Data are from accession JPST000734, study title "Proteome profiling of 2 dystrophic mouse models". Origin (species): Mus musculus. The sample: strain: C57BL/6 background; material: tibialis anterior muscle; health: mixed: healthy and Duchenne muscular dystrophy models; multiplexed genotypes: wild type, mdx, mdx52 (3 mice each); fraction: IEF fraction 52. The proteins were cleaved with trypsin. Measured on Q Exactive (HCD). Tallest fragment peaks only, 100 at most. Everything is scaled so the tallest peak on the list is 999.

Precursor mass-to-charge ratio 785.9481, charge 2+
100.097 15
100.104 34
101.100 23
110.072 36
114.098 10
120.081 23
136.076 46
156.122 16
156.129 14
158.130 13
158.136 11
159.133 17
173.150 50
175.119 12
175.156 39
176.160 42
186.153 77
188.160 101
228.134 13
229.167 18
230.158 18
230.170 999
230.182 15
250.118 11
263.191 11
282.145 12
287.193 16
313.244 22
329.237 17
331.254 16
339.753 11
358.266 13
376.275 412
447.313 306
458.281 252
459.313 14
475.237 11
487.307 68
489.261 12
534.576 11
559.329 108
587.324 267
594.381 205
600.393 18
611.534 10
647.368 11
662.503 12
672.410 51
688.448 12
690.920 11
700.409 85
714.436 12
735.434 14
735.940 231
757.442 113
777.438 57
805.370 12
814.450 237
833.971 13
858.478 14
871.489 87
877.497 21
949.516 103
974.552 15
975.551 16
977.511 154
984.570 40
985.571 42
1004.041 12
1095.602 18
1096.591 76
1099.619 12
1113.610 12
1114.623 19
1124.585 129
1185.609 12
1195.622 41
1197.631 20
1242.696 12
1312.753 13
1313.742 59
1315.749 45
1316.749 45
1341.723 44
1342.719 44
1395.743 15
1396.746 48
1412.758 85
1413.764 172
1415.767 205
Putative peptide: (+229.16)-K(+100.02)ELNYFAK(+229.16) (good, 90%)
PTMs: a TMT 6/10/11-plex tag on the N-terminus, succinylation on K1 and a TMT 6/10/11-plex tag on K8
Molecular formula: C68[13C]8H117N13[15N]2O20
Precursor error: +0.5 ppm
Cleavages seen: 7 of 7
Protein match: Phosphoglycerate kinase 1 (Pgk1, P09411)
Residues: 192-199
Observed mass: 1569.882 Da
Order taken from the database: none
Assignments: 120.08 (immonium F), 136.08 (immonium Y), 228.13 (int. LN), 230.17 (whole tag), 358.27 (y1-18), 376.28 (y1), 447.31 (y2), 458.28 (b1), 489.26 (b5^2+), 559.33 (a2), 587.32 (b2), 594.38 (y3), 672.41 (a3), 700.41 (b3), 757.44 (y4), 777.44 (p-17^2+), 814.45 (b4), 871.49 (y5), 949.52 (a5), 977.51 (b5), 984.57 (y6), 985.57 (y6 isotope), 1095.60 (y7-18), 1096.59 (y7-17), 1113.61 (y7), 1124.59 (b6), 1195.62 (b7)